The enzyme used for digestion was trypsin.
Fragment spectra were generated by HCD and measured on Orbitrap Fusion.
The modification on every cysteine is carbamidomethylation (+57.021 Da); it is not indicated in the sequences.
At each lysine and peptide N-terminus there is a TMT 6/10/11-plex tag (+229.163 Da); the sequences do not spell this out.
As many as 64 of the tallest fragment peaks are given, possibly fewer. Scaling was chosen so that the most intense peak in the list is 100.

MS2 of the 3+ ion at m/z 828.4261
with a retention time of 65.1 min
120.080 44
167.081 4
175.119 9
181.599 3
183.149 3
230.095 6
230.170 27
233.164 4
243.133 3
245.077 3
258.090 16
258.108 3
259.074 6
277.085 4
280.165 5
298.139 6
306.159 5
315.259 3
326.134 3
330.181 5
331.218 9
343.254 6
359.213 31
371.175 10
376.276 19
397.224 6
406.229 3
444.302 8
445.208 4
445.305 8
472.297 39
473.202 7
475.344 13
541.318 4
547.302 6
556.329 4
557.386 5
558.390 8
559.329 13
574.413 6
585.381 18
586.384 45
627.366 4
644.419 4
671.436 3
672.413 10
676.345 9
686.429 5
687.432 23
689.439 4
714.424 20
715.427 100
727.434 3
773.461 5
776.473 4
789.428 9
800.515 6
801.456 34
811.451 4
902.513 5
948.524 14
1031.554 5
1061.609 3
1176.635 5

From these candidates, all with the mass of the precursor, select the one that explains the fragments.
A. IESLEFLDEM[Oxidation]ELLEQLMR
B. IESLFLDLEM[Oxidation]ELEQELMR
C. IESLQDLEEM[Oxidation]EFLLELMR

A, which is IESLEFLDEM[Oxidation]ELLEQLMR. Matching the b and y ions to the spectrum gives 15 for A, 7 for B and 6 for C.

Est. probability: 99%
Interpreted peaks: 175.119 -> y1; 306.159 -> y2; 547.302 -> y4; 676.345 -> y5; 789.428 -> y6; 902.513 -> y7; 1031.554 -> y8; 343.254 -> b1; 472.297 -> b2; 559.329 -> b3; 672.413 -> b4; 801.456 -> b5; 948.524 -> b6; 1061.609 -> b7; 1176.635 -> b8; 541.318 -> b3-H2O; 315.259 -> a1; 444.302 -> a2; 644.419 -> a4; 773.461 -> a5; 120.080 -> Imm-F; 230.170 -> whole tag